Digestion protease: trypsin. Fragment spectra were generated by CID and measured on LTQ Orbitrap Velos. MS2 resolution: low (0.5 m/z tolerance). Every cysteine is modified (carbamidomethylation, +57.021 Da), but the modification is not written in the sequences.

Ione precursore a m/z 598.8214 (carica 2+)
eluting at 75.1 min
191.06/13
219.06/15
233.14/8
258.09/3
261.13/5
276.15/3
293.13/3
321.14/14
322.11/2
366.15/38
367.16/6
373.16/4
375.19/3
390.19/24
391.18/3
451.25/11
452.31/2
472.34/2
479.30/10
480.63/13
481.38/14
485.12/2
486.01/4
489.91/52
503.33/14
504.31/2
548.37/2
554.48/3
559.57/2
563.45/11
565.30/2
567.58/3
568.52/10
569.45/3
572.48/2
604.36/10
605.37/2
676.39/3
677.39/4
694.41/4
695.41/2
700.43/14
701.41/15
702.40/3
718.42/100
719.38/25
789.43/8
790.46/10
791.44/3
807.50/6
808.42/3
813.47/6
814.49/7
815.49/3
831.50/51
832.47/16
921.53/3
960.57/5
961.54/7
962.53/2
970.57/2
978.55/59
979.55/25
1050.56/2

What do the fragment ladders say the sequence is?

The precursor at m/z 598.8214 with charge 2+ has a neutral mass of 1195.628 Da.

y series read C-terminus first; origin at water plus a proton (19.018):
y2 276.15: +257.13 = a gap that fits A + W, or C(+57.02) + P, or E + K/Q, or R + T (order open)
y3 390.19: +114.04 = N
y4 503.33: +113.14 = L/I
y5 604.36: +101.03 = T
y6 718.42: +114.06 = N
y7 831.50: +113.08 = L/I
y8 978.55: +147.05 = F
Remainder from the last y ion to MH+: 218.09 = a gap that fits A + F, or A + M(+15.99), or M + S (order open)

b-ion series, N-terminus onward, starting at 1.007 (a proton):
b2 219.06: +218.05 = a gap that fits A + F, or A + M(+15.99), or M + S (order open)
b3 366.15: +147.09 = F
b4 479.30: +113.15 = L/I
b6 694.41: +215.11 = a gap that fits K/Q + S, or N + T (order open)
b7 807.50: +113.09 = L/I
b8 921.53: +114.03 = N
b9 1050.56: +129.03 = E
Last b ion to whole peptide (MH+, less water): 128.06 = K/Q

These steps get as far as <218.05>FLNTLNE(K/Q), leaving the gaps open. L is written for L/I.

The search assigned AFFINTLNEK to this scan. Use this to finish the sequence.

Gap 218.05 -> AF (218.106)
The peptide's calculated mass is 1195.624 Da.

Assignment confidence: 0.99
Annotated peaks: y2 at 276.15; y3 at 390.19; y4 at 503.33; y5 at 604.36; y6 at 718.42; y7 at 831.50; y8 at 978.55; y8²⁺ at 489.91; y9²⁺ at 563.45; b2 at 219.06; b3 at 366.15; b4 at 479.30; b6 at 694.41; b7 at 807.50; b8 at 921.53; b9 at 1050.56; y2-H2O at 258.09; y3-NH3 at 373.16; y6-H2O at 700.43; y6-NH3 at 701.41; y7-H2O at 813.47; y7-NH3 at 814.49; y8-H2O at 960.57; y8-NH3 at 961.54; b6-H2O at 676.39; b6-NH3 at 677.39; b7-H2O at 789.43; b7-NH3 at 790.46; a2 at 191.06; a4 at 451.25; b3+i at 367.16; y3+i at 391.18; y4+i at 504.31; y5+i at 605.37; b6+i at 695.41; y6-NH3+i at 702.40; y6+i at 719.38; b7-NH3+i at 791.44; b7+i at 808.42; y7-NH3+i at 815.49; y7+i at 832.47; y8-NH3+i at 962.53; y8+i at 979.55